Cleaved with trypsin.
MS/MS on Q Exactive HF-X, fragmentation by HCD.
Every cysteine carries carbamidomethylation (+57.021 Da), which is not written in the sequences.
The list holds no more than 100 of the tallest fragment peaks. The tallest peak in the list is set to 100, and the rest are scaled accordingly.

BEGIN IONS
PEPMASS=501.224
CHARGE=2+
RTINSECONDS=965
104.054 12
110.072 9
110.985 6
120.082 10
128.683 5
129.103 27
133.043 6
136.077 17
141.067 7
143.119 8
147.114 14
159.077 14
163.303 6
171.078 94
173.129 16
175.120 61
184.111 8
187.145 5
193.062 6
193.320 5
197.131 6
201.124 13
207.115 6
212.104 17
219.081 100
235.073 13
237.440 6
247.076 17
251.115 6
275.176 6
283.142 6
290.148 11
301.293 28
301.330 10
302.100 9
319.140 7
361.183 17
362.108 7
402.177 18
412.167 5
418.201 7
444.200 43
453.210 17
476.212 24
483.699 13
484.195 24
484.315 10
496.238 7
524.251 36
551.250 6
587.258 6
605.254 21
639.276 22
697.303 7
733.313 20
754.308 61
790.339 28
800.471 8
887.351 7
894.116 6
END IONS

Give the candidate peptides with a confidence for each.
- NPGQEDADR (0.99)

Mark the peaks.
  175.120 y(1)
  444.200 y(8)^2+
  790.339 y(7)
  476.212 y(4)
  605.254 y(5)
  733.313 y(6)
  361.183 y(3)
  212.104 b(2)
  290.148 y(2)
  302.100 DAD internal
  184.111 a(2)
  283.142 PGQ internal
  251.115 b(3)-H2O

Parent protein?
Cartilage oligomeric matrix protein (COMP, P49747), residues 489 to 497.